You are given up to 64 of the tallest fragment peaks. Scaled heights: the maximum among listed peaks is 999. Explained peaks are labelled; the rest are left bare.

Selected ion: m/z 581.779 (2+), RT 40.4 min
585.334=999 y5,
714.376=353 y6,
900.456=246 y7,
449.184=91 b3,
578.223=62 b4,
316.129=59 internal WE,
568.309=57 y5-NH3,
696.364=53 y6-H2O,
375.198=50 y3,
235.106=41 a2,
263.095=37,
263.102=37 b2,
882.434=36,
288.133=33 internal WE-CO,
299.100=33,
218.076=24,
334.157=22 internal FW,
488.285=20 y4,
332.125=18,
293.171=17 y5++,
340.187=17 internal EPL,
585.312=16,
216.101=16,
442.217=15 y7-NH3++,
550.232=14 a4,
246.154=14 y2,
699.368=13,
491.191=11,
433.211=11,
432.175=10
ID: DFWEPLEAR
Conf.: near certain, 99%
Mods: none
Bond coverage: 6 of 8
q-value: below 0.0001
Protein's organism: Caulobacter vibrioides
Measured neutral mass: 1161.543 Da

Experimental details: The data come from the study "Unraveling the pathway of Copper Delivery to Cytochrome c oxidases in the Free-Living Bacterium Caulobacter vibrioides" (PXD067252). The sample derives from Caulobacter vibrioides NA1000. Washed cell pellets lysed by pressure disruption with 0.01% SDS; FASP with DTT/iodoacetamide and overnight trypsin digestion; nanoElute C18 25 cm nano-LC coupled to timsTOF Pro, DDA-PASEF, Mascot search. enzyme=trypsin. MS used: timsTOF Pro.